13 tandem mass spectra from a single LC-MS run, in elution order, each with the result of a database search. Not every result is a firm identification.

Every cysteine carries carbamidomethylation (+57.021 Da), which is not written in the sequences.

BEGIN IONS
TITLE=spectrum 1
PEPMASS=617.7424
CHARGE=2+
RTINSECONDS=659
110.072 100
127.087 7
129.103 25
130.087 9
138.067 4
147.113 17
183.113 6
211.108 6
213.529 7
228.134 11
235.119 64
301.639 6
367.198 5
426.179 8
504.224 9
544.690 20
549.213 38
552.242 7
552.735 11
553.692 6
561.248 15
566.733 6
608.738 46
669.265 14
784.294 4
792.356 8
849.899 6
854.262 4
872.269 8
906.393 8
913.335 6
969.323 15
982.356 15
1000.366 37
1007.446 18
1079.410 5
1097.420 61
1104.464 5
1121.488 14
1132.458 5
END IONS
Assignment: HPSEDNEPCK, carrying a sodium ion in place of a proton (+21.982 Da) at an undetermined site (confidence 0.90)
Annotated peaks: Imm-H at 110.072 | y1-H2O at 129.103 | y1-NH3 at 130.087 | y1 at 147.113 | b2 at 235.119 | b9²⁺ at 544.690 | y9²⁺ at 549.213 | prec-H2O²⁺ at 608.738 | y5 at 669.265 | y6 at 784.294 | y7 at 913.335 | y8-H2O at 982.356 | y8 at 1000.366 | y9-H2O at 1079.410 | y9 at 1097.420

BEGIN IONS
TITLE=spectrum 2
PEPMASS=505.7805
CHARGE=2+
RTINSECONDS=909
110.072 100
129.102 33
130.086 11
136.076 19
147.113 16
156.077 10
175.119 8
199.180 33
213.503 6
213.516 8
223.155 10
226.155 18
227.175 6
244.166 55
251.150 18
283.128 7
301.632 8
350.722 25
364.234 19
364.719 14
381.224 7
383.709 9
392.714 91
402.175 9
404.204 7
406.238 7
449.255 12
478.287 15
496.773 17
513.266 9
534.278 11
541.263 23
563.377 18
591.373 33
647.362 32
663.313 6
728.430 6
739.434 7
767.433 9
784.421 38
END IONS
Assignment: RIAHLHTY (confidence 0.30); or other (confidence 0.70)
Annotated peaks: Imm-H at 110.072 | Imm-Y at 136.076 | y2 at 283.128 | b6²⁺ at 364.719 | y3-H2O at 402.175 | b7-H2O²⁺ at 406.238 | b4 at 478.287 | prec-H2O²⁺ at 496.773 | a5 at 563.377 | b5 at 591.373 | b6 at 728.430

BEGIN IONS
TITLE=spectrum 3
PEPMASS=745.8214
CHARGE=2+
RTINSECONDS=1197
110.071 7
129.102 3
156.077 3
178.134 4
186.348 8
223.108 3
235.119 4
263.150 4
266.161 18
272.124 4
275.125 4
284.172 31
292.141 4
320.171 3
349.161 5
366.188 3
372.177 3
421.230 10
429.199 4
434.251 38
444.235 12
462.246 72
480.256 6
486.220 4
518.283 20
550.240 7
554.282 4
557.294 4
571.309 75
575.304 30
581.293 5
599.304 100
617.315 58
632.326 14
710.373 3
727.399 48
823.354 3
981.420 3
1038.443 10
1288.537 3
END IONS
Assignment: TTSYGGTCIGTCGR (confidence 0.85); or other (confidence 0.15)
Annotated peaks: b3-H2O at 272.124 | y5 at 550.240 | y7 at 823.354 | y9 at 981.420 | y10 at 1038.443 | y12 at 1288.537

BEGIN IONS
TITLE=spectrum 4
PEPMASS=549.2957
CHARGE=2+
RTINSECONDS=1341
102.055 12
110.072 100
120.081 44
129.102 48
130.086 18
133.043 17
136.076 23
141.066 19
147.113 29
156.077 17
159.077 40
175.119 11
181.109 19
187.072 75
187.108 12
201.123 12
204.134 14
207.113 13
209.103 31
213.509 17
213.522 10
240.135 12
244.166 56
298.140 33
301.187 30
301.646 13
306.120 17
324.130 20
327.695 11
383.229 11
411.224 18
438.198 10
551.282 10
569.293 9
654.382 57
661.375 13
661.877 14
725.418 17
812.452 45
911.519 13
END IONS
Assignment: GEVSAPEALPK (confidence 0.99)
Annotated peaks: Imm-E at 102.055 | y1-H2O at 129.102 | y1-NH3 at 130.086 | y1 at 147.113 | a2 at 159.077 | b2 at 187.072 | y2 at 244.166 | internal APE at 298.140 | y6²⁺ at 327.695 | internal PEAL at 411.224 | y6 at 654.382 | y7 at 725.418 | y8 at 812.452 | y9 at 911.519

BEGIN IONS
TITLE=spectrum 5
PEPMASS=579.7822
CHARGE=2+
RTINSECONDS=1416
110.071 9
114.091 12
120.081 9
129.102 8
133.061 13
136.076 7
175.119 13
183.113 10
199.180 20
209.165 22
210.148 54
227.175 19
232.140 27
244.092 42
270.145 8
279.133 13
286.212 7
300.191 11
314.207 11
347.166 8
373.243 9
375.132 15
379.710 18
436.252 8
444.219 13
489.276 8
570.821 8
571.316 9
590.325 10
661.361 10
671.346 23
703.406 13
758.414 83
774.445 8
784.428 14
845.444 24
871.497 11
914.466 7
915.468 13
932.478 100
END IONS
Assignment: DQMIVQPN(+0.98)GR (confidence 0.99)
Annotated peaks: y1 at 175.119 | y2 at 232.140 | b2 at 244.092 | y3 at 347.166 | b3 at 375.132 | y4 at 444.219 | y6 at 671.346 | y7 at 784.428 | y8 at 915.468

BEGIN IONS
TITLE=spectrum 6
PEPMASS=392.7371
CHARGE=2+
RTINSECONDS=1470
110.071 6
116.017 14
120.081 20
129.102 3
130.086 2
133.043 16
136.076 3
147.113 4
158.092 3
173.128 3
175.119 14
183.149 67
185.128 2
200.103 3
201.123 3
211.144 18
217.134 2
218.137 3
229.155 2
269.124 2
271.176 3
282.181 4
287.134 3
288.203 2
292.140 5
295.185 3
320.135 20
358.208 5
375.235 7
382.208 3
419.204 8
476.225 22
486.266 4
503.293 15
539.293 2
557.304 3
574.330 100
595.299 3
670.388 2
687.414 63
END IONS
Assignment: PLAQSIR (confidence 0.99)
Annotated peaks: y1-NH3 at 158.092 | internal SI-CO at 173.128 | y1 at 175.119 | a2 at 183.149 | internal LA at 185.128 | internal AQ at 200.103 | internal SI at 201.123 | b2 at 211.144 | internal AQS-H2O at 269.124 | y2-NH3 at 271.176 | b3 at 282.181 | internal AQS at 287.134 | y2 at 288.203 | y3-NH3 at 358.208 | y3 at 375.235 | y4-NH3 at 486.266 | y4 at 503.293 | y5-NH3 at 557.304 | y5 at 574.330 | y6-NH3 at 670.388 | y6 at 687.414

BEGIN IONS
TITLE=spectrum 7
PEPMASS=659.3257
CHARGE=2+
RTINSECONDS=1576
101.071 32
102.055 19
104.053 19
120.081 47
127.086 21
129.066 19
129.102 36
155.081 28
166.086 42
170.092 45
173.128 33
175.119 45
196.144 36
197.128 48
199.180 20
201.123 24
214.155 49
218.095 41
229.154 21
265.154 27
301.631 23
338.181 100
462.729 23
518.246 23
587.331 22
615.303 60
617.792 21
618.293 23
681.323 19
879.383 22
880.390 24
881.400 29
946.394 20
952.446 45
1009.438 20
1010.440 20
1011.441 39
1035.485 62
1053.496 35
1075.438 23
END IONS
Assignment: GPASSAHTSGVTVF (confidence 0.80); or other (confidence 0.20)
Annotated peaks: Imm-F at 120.081 | a2 at 127.086 | b2 at 155.081 | y1 at 166.086 | y2 at 265.154 | b12-H2O²⁺ at 518.246 | b11 at 952.446 | b12-H2O at 1035.485 | b12 at 1053.496

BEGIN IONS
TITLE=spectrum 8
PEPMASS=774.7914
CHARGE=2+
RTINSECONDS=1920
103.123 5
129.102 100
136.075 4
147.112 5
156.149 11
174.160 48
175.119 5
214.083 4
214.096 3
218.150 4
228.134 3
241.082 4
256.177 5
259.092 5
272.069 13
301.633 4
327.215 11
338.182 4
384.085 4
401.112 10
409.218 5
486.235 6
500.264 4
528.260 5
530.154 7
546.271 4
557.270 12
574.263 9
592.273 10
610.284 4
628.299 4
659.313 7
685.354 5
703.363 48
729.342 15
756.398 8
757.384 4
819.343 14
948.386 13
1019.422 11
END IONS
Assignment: CQ(-17.03)EEAECSYAYR (confidence 0.75); or other (confidence 0.25)
Annotated peaks: Imm-Y at 136.075 | y1 at 175.119 | b2 at 272.069 | y2 at 338.182 | b3-NH3 at 384.085 | b3 at 401.112 | y3 at 409.218 | b4 at 530.154 | y5 at 659.313 | y6 at 819.343 | y7 at 948.386 | y8 at 1019.422

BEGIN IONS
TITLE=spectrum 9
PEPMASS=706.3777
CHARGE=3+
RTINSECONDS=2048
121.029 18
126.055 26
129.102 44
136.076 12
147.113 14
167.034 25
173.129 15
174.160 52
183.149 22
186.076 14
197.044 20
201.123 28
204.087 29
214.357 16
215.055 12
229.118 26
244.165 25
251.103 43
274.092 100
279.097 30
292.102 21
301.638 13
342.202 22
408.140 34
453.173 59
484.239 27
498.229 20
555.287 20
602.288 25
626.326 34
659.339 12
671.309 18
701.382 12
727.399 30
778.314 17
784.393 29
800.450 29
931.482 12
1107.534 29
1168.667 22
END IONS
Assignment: SLSKPSTVPISQECLETLK (confidence 0.90)
Annotated peaks: y1-H2O at 129.102 | y1 at 147.113 | a2 at 173.129 | b2 at 201.123 | y11²⁺ at 659.339 | b7 at 701.382 | b8 at 800.450 | y9 at 1107.534

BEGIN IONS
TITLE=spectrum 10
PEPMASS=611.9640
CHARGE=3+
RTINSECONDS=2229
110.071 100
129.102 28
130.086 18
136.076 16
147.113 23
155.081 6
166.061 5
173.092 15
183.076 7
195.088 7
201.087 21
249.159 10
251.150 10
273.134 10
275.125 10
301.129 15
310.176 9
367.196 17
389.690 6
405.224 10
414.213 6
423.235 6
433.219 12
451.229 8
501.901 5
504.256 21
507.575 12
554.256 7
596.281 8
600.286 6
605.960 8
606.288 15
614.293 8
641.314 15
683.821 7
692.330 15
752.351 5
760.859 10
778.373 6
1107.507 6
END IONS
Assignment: EALHYINTNHHHGYK (confidence 0.99)
Annotated peaks: Imm-H at 110.071 | y1-H2O at 129.102 | y1-NH3 at 130.086 | Imm-Y at 136.076 | y1 at 147.113 | a2 at 173.092 | b2-H2O at 183.076 | internal HG at 195.088 | b2 at 201.087 | internal LH at 251.150 | internal HY-CO at 273.134 | internal HH at 275.125 | internal HY at 301.129 | y2 at 310.176 | y3 at 367.196 | y6²⁺ at 389.690 | internal LHY at 414.213 | a4 at 423.235 | b4-H2O at 433.219 | b4 at 451.229 | y4 at 504.256 | y12³⁺ at 507.575 | y9²⁺ at 554.256 | b5-H2O at 596.281 | prec-H2O³⁺ at 605.960 | prec-NH3³⁺ at 606.288 | b5 at 614.293 | y5 at 641.314 | y11-NH3²⁺ at 683.821 | y11²⁺ at 692.330 | y12-NH3²⁺ at 752.351 | y12²⁺ at 760.859 | y6 at 778.373 | y9 at 1107.507

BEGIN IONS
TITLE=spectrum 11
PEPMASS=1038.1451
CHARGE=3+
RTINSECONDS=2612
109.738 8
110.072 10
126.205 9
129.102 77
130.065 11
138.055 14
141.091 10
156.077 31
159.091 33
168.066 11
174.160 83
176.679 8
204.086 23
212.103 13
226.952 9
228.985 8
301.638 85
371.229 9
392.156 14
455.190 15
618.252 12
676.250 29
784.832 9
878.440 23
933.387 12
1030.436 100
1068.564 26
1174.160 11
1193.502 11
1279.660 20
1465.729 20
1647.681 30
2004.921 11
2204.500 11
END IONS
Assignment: LEKPQGSINTPNWPENNYPSGISCSWH (confidence 0.90)
Annotated peaks: Imm-H at 110.072 | y1 at 156.077 | Imm-W at 159.091 | internal PN at 212.103 | b3 at 371.229 | internal NNY at 392.156 | internal PENN at 455.190 | internal PENNY at 618.252 | y5 at 676.250 | y8 at 933.387 | y9 at 1030.436 | b10 at 1068.564 | y10 at 1193.502 | b12 at 1279.660 | b13 at 1465.729 | y14 at 1647.681

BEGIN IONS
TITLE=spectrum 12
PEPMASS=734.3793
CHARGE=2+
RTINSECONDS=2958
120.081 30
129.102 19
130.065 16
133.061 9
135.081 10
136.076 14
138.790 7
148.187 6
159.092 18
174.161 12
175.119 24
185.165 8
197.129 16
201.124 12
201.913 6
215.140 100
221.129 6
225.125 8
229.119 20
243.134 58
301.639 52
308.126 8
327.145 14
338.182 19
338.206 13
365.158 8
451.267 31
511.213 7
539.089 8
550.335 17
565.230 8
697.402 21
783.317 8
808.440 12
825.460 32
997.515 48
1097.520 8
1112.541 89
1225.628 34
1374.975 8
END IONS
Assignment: ELIDGN(+0.98)QFVLYR (confidence 0.98)
Annotated peaks: Imm-F at 120.081 | Imm-Y at 136.076 | y1 at 175.119 | internal ID-CO at 201.124 | a2 at 215.140 | b2-H2O at 225.125 | internal ID at 229.119 | b2 at 243.134 | y2 at 338.182 | b3-H2O at 338.206 | y3 at 451.267 | y4 at 550.335 | y5 at 697.402 | y6-NH3 at 808.440 | y6 at 825.460 | y8 at 997.515 | y9 at 1112.541 | y10 at 1225.628

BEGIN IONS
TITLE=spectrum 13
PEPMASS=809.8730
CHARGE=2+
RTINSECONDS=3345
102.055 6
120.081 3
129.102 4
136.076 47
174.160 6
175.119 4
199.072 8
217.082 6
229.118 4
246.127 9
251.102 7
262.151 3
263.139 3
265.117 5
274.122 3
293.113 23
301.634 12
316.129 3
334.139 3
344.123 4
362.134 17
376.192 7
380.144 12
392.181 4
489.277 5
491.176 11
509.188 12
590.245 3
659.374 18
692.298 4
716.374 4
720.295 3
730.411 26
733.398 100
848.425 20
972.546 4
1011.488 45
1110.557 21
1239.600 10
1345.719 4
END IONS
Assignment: ESYEVYDPFLNSR (confidence 0.99)
Annotated peaks: a1 at 102.055 | Imm-F at 120.081 | Imm-Y at 136.076 | y1 at 175.119 | b2-H2O at 199.072 | b2 at 217.082 | internal EV at 229.118 | internal SY at 251.102 | y2 at 262.151 | internal VY at 263.139 | internal YE-CO at 265.117 | internal YE at 293.113 | b3-H2O at 362.134 | y3 at 376.192 | b3 at 380.144 | internal YEV at 392.181 | y4 at 489.277 | b4-H2O at 491.176 | b4 at 509.188 | b5-H2O at 590.245 | y6-NH3 at 716.374 | y6 at 733.398 | y7 at 848.425 | y8 at 1011.488 | y9 at 1110.557 | y10 at 1239.600

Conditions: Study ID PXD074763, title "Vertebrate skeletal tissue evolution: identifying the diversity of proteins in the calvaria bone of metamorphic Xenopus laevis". The sample was prepared from Xenopus laevis. The study characterises the protein composition of calvaria (frontoparietal) bone from metamorphic Xenopus laevis tadpoles, to compare variation between sister proteins produced by gene duplication. Bone matrix proteins were extracted sequentially with guanidine (E1) and then EDTA (E2) and analysed by shotgun proteomics. Stage NF60 calvaria cleaned with collagenase/trypsin and dried, chondroitinase-treated, then extracted sequentially with 4 M guanidine (E1) and 0.5 M EDTA (E2). SP3 cleanup and trypsin digestion, reversed-phase nanoLC on UltiMate 3000 with Q Exactive HF-X, HCD. Conditions of this sample: material: calvaria bone (frontoparietal); time: stage NF60 (metamorphic tadpole). The protease here was trypsin. Fragment spectra were generated by HCD and measured on Q Exactive HF-X.